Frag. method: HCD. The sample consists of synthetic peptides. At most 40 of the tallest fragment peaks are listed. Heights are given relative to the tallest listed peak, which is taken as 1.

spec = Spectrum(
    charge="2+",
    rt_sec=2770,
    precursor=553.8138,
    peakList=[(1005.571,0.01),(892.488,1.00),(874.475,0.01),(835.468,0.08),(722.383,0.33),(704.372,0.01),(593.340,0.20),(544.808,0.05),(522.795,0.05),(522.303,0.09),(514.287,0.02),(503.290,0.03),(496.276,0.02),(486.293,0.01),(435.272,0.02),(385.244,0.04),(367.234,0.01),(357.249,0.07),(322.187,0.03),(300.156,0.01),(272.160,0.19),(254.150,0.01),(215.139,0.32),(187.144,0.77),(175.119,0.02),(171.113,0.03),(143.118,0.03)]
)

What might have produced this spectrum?
TLGLEASIFR
Match confidence: confident

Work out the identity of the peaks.
  892.488 y8
  187.144 a2
  722.383 y6
  215.139 b2
  593.340 y5
  272.160 b3
  522.303 y4
  835.468 y7
  357.249 a4
  544.808 prec-H2O 2+
  385.244 b4
  503.290 y9 2+
  322.187 y2
  143.118 int LG-CO
  171.113 int LG
  514.287 b5
  435.272 y3
  496.276 b5-H2O
  175.119 y1
  300.156 int GLE
  486.293 a5
  874.475 y8-H2O
  704.372 y6-H2O
  254.150 b3-H2O
  1005.571 y9
  367.234 b4-H2O